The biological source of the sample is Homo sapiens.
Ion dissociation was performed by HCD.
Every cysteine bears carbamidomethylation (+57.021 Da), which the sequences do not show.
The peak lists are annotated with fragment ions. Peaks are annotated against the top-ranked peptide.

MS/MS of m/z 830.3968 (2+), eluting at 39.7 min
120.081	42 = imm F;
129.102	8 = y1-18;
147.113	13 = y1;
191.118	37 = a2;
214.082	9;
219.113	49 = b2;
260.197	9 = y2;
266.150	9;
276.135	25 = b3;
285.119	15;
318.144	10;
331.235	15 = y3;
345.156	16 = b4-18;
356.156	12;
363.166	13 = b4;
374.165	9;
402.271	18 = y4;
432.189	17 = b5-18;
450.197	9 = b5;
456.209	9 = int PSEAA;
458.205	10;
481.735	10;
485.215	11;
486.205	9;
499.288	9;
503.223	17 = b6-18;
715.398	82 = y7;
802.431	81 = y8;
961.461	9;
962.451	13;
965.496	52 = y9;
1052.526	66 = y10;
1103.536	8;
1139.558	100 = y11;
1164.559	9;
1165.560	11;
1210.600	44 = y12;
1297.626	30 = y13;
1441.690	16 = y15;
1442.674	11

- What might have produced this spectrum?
  FAGSSASSYSPSEAALK - almost certain

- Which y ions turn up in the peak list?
  y1, y2, y3, y4, y7, y8, y9, y10, y11, y12, y13 and y15.

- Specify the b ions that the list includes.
  b2, b3, b4 and b5.

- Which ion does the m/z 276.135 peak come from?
  It is b3 at m/z 276.135: the first 3 residues (FAG), charge 1+.

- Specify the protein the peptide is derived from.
  Mucin-20 (MUC20, Q8N307), residues 566 to 582.